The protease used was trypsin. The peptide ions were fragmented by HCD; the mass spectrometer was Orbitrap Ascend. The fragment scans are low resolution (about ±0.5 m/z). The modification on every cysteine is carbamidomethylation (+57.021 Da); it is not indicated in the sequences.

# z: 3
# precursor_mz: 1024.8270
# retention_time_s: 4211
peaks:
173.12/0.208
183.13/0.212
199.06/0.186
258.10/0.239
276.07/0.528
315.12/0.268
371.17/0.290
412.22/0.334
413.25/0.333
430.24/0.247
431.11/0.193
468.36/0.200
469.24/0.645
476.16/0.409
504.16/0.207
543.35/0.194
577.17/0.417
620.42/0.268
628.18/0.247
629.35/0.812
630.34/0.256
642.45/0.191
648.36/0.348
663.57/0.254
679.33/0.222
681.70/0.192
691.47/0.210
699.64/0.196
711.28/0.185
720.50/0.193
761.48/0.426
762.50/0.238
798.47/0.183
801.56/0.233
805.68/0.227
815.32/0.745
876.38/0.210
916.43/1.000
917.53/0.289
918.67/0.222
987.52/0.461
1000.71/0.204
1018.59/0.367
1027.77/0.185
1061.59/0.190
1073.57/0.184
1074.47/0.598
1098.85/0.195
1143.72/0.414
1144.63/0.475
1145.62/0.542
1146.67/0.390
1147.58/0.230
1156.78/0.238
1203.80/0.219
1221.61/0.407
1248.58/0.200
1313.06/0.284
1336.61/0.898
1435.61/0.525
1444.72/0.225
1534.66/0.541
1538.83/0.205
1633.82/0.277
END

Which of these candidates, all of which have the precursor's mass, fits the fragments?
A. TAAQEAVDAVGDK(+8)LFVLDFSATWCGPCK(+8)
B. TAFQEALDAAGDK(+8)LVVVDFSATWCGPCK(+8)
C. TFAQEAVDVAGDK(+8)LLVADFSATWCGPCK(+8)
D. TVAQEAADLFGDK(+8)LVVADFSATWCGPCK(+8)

The answer is B. b and y ion matches: 13 for A, 27 for B, 14 for C and 11 for D.

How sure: confident
Assigned peaks: 173.12: b(2) | 315.12: y(2) | 412.22: y(3) | 430.24: b(4)-18 | 469.24: y(4) | 577.17: b(5) | 629.35: y(5) | 648.36: b(6) | 720.50: b(14)(2+) | 761.48: b(7) | 762.50: b(7) M+1 | 815.32: y(6) | 876.38: b(8) | 916.43: y(7) | 917.53: y(7) M+1 | 987.52: y(8) | 1018.59: b(10) | 1074.47: y(9) | 1156.78: y(21)(2+) | 1221.61: y(10) | 1248.58: y(23)(2+) | 1313.06: y(24)(2+) | 1336.61: y(11) | 1435.61: y(12) | 1534.66: y(13) | 1538.83: b(15) | 1633.82: y(14)